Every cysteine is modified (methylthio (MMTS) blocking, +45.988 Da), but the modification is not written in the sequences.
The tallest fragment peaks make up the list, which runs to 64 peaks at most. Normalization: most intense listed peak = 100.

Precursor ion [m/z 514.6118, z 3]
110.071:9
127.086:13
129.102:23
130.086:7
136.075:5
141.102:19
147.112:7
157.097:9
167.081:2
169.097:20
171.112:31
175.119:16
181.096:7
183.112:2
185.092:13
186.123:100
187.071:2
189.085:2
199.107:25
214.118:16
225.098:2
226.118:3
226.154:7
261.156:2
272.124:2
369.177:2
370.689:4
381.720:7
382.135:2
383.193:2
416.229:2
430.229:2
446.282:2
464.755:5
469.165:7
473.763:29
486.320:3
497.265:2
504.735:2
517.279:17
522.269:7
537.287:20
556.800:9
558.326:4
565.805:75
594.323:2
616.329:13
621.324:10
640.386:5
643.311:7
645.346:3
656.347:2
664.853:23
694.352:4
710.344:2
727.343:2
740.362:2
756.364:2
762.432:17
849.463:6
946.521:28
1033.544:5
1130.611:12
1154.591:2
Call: NVPTPSPSPKPQHR
Assignment confidence: 99%
PTMs: none
Formula: C67H108N22O20
Calculated mass: 1540.8110 Da
Mass error: +1.6 ppm
Explained intensity: 74%
Order taken from the database: N1-V2, P9-K10, P11-H13
Ions assigned:
ion	m/z
imm. H	110.071
internal PS-CO	157.097
internal PS-H2O	167.081
internal PT-CO	171.112
y(1)	175.119
internal PT-H2O	181.096
internal PS	185.092
a(2)	186.123
internal PT	199.107
b(2)	214.118
internal PQ	226.118
internal PK	226.154
internal SPS	272.124
internal PSPS	369.177
y(6)^2	381.720
internal PTPS	383.193
y(7)-H2O^2	416.229
y(8)-H2O^2	464.755
y(8)^2	473.763
y(9)^2	517.279
y(4)	537.287
y(10)-H2O^2	556.800
y(10)^2	565.805
internal PSPSPK	594.323
y(11)^2	616.329
y(12)-NH3^2	656.347
y(12)^2	664.853
y(6)	762.432
y(7)	849.463
y(8)	946.521
y(9)	1033.544
y(10)	1130.611

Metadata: Sample from Saccharomyces cerevisiae. Yeast grown in YPD to mid-log phase and lysed by cryogrinding with NEM. Lysate was native or urea-denatured, then pulled down with OtUBD or control resin and eluted with glycine pH 2.5. Proteins were MMTS-alkylated, trypsin-digested and analysed by LC-MS/MS on a Q Exactive. Sample details: material: whole cell lysate, affinity pulldown eluate; medium: YPD; time: mid-exponential phase. Proteolysis was carried out with trypsin. The experiment used Q Exactive as its mass spectrometer.